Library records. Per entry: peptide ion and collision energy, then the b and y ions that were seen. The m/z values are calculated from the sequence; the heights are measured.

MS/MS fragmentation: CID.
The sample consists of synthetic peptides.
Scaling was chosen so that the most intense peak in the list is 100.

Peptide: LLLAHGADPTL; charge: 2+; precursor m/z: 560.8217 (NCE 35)
227.18 17 b2
233.15 8 y2
303.19 1 b6^2+
330.20 56 y3
338.71 1 b7^2+
340.26 3 b3
355.68 1 y7^2+
391.20 1 y8^2+
396.22 1 b8^2+
411.30 2 b4
445.23 21 y4
447.74 9 y9^2+
495.27 100 b10^2+
504.28 5 y10^2+
516.27 2 y5
548.36 6 b5
573.29 2 y6
605.38 1 b6
676.41 24 b7
710.35 6 y7
781.38 12 y8
791.44 91 b8
888.49 7 b9
894.47 39 y9
989.54 17 b10
1007.55 2 y10

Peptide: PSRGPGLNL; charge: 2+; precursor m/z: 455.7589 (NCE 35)
132.10 1 y1
185.09 3 b2
246.14 17 y2
248.14 1 b5^2+
276.65 1 b6^2+
333.19 16 b7^2+
341.19 12 b3
359.23 9 y3
363.72 1 y7^2+
390.21 100 b8^2+
398.21 8 b4
407.23 1 y8^2+
416.25 2 y4
495.27 3 b5
513.30 5 y5
552.29 10 b6
570.32 7 y6
665.37 62 b7
726.43 7 y7
779.42 10 b8
813.46 12 y8

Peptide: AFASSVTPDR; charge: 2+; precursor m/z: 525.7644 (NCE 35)
175.12 3 y1
219.11 24 b2
290.15 20 y2
290.15 20 b3
294.16 1 y5^2+
377.18 12 b4
381.19 1 y7^2+
387.20 50 y3
416.71 6 y8^2+
464.21 16 b5
488.25 100 y4
490.25 5 y9^2+
563.28 45 b6
587.31 42 y5
664.33 24 b7
674.35 29 y6
761.38 42 y7
761.38 42 b8
832.42 48 y8
876.41 2 b9
979.48 1 y9

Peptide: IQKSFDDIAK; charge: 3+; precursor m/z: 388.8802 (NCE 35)
147.11 6 y1
166.12 1 y3^2+
218.15 4 y2
223.63 1 y4^2+
229.14 2 b4^2+
242.15 14 b2
281.15 1 y5^2+
302.68 3 b5^2+
331.23 17 y3
354.68 2 y6^2+
360.19 12 b6^2+
370.24 4 b3
398.20 1 y7^2+
417.70 12 b7^2+
446.26 17 y4
457.28 1 b4
462.25 100 y8^2+
474.25 7 b8^2+
526.27 78 y9^2+
561.29 12 y5
604.35 1 b5
708.36 2 y6
719.37 1 b6
795.39 13 y7
834.40 2 b7
923.48 1 y8
947.48 1 b8

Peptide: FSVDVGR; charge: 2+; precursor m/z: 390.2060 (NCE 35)
175.12 1 y1
232.14 9 y2
235.11 46 b2
273.16 5 y5^2+
331.21 13 y3
334.18 3 b3
446.24 43 y4
449.20 7 b4
545.30 100 y5
548.27 2 b5
605.29 1 b6
632.34 20 y6

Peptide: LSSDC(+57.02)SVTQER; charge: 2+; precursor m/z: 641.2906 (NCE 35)
201.12 5 b2
288.16 1 b3
304.16 18 y2
403.18 14 b4
432.22 27 y3
440.20 13 y7^2+
497.72 3 y8^2+
533.27 100 y4
541.23 38 y9^2+
563.21 11 b5
584.75 26 y10^2+
632.34 98 y5
650.24 2 b6
719.37 53 y6
749.31 15 b7
850.36 4 b8
879.40 48 y7
978.42 10 b9
994.43 18 y8
1081.46 35 y9
1107.46 9 b10
1168.49 6 y10

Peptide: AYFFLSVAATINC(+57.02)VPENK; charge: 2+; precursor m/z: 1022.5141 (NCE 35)
382.18 3 b3
390.20 1 y3
487.25 100 y4
529.24 8 b4
537.77 3 y9^2+
573.28 6 y10^2+
586.32 13 y5
642.33 4 b5
658.34 4 y12^2+
701.85 6 y13^2+
729.36 6 b6
746.35 10 y6
758.40 10 y14^2+
828.43 11 b7
831.93 6 y15^2+
860.39 41 y7
899.47 25 b8
905.46 15 y16^2+
970.50 24 b9
973.48 24 y8
1071.55 7 b10
1074.52 34 y9
1145.56 27 y10
1184.64 5 b11
1216.60 28 y11
1298.68 11 b12
1315.67 10 y12
1402.70 6 y13
1458.71 9 b13
1515.78 4 y14
1557.78 71 b14
1654.83 4 b15
1662.85 1 y15
1783.87 6 b16
1809.92 1 y16
1897.92 10 b17

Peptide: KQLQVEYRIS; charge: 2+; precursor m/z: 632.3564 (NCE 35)
219.13 1 y2
257.16 6 b2
299.19 1 b5^2+
334.17 1 y5^2+
370.24 10 b3
375.24 10 y3
445.24 1 b7^2+
447.74 2 y7^2+
498.30 6 b4
504.28 1 y8^2+
523.29 57 b8^2+
538.30 69 y4
568.31 7 y9^2+
579.84 63 b9^2+
597.37 12 b5
667.34 50 y5
726.41 27 b6
766.41 52 y6
889.48 5 b7
894.47 53 y7
1007.55 100 y8
1045.58 2 b8
1135.61 62 y9
1158.66 1 b9

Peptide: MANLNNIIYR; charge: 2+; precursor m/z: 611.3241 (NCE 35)
175.12 4 y1
203.08 6 b2
317.13 24 b3
338.18 68 y2
339.70 1 y5^2+
430.21 26 b4
451.27 67 y3
453.26 2 y7^2+
510.29 52 y8^2+
544.25 11 b5
545.80 14 y9^2+
564.35 21 y4
658.30 7 b6
678.39 31 y5
771.38 18 b7
792.44 100 y6
884.47 15 b8
905.52 29 y7
1019.56 38 y8
1047.53 9 b9
1090.60 7 y9

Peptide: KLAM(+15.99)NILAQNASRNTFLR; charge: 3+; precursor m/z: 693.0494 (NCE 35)
242.19 4 b2
288.20 2 y2
313.22 2 b3
344.20 1 b6^2+
403.74 1 y6^2+
435.27 1 y3
436.26 1 b8^2+
447.25 2 y7^2+
460.26 1 b4
482.77 3 y8^2+
500.29 1 b9^2+
536.32 3 y4
539.79 4 y9^2+
557.31 4 b10^2+
574.30 3 b5
592.83 3 b11^2+
603.82 7 y10^2+
639.34 21 y11^2+
650.36 13 y5
687.39 11 b6
695.88 8 y12^2+
714.39 2 b13^2+
752.42 23 y13^2+
771.41 3 b14^2+
800.47 6 b7
806.46 1 y6
809.44 40 y14^2+
871.51 3 b8
882.96 25 y15^2+
893.50 2 y7
895.47 7 b16^2+
918.48 100 y16^2+
952.01 14 b17^2+
964.53 1 y8
975.02 85 y17^2+
999.57 1 b9
1078.58 1 y9
1113.61 1 b10
1184.65 1 b11
1206.63 1 y10
1271.68 1 b12
1277.67 1 y11

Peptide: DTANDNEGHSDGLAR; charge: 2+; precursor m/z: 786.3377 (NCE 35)
246.16 4 y2
288.12 1 b3
359.24 2 y3
402.16 4 b4
416.26 60 y4
471.23 2 y9^2+
517.19 10 b5
528.25 23 y10^2+
531.29 24 y5
585.76 6 y11^2+
618.32 73 y6
631.23 2 b6
642.78 43 y12^2+
678.30 65 y13^2+
699.28 1 b14^2+
728.82 100 y14^2+
755.38 42 y7
760.27 29 b7
812.40 85 y8
817.30 1 b8
941.44 34 y9
954.35 45 b9
1041.39 20 b10
1055.49 57 y10
1156.41 46 b11
1170.51 18 y11
1213.44 2 b12
1284.56 13 y12
1326.52 11 b13
1355.59 5 y13
1397.56 13 b14

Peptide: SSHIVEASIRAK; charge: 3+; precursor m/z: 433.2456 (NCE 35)
147.11 9 y1
156.57 1 b3^2+
175.07 12 b2
213.11 3 b4^2+
218.15 4 y2
244.17 5 y4^2+
262.64 1 b5^2+
287.69 30 y5^2+
312.13 25 b3
323.21 100 y6^2+
327.17 5 b6^2+
362.68 6 b7^2+
374.25 16 y3
387.73 16 y7^2+
406.20 8 b8^2+
425.21 28 b4
437.26 9 y8^2+
462.74 1 b9^2+
487.34 27 y4
493.80 62 y9^2+
524.28 15 b5
540.79 12 b10^2+
562.33 80 y10^2+
574.37 42 y5
576.31 20 b11^2+
645.40 31 y6
653.33 35 b6
724.36 7 b7
774.45 11 y7
811.39 3 b8
873.52 6 y8
924.48 1 b9
986.60 1 y9

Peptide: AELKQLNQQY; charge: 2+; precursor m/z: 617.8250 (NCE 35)
182.08 2 y1
201.09 9 b2
285.67 1 b5^2+
310.14 19 y2
314.17 11 b3
342.21 1 b6^2+
399.23 2 b7^2+
438.20 13 y3
442.27 9 b4
461.24 1 y7^2+
463.26 21 b8^2+
527.29 100 b9^2+
552.24 58 y4
570.32 12 b5
582.31 2 y9^2+
665.33 9 y5
683.41 95 b6
793.38 26 y6
797.45 42 b7
921.48 16 y7
925.51 43 b8
1034.56 11 y8
1053.57 8 b9
1163.61 1 y9